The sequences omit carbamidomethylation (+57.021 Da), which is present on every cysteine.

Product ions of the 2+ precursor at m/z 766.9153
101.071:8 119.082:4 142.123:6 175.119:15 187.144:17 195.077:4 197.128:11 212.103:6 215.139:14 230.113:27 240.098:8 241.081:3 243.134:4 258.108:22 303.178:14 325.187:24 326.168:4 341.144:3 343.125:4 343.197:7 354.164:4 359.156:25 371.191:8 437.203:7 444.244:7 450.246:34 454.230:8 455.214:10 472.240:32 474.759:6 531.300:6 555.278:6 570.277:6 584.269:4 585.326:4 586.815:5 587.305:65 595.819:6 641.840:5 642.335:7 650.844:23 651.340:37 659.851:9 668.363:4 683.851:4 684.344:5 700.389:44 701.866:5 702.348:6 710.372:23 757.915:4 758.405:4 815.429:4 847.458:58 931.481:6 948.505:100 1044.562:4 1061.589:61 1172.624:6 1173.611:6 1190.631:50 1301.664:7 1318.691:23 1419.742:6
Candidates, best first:
* ITQELTFLHFQR (99%)
PTMs: none | Precursor mass error: +0.9 ppm | Backbone bonds with an ion: 11 of 11 | Order not shown by the fragments: none
Fragment ions: 948.51 y7; 587.31 y4; 1061.59 y8; 847.46 y6; 1190.63 y9; 700.39 y5; 651.34 y10-17^2; 450.25 y3; 472.24 b4; 230.11 internal TQ; 359.16 internal TQE; 325.19 b3-18; 1318.69 y10; 650.84 y10-18^2; 710.37 y11^2; 258.11 internal QE; 187.14 a2; 175.12 y1; 215.14 b2; 303.18 y2; 197.13 b2-18; 455.21 b4-17; 659.85 y10^2; 371.19 internal QEL; 454.23 b4-18; 240.10 internal QE-18; 101.07 imm Q; 343.20 b3; 444.24 a4; 1301.66 y10-17; 1419.74 y11; 931.48 y7-17; 570.28 y4-17; 212.10 internal TQ-18; 1173.61 y9-17; 474.76 y7^2; 595.82 y9^2; 1172.62 y9-18; 531.30 y8^2; 701.87 y11-17^2; 586.82 y9-18^2; 815.43 b7-18; 326.17 b3-17; 757.92 parent-18^2; 758.41 parent-17^2; 1044.56 y8-17; 668.36 b6-18; 585.33 b5; 243.13 internal EL; 341.14 internal TQE-18

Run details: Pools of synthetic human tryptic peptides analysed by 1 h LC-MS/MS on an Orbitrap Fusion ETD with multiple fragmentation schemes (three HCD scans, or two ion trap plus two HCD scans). Sample details: run type: standard. Dissociation method: HCD. No biological sample was used; the peptides were synthesised.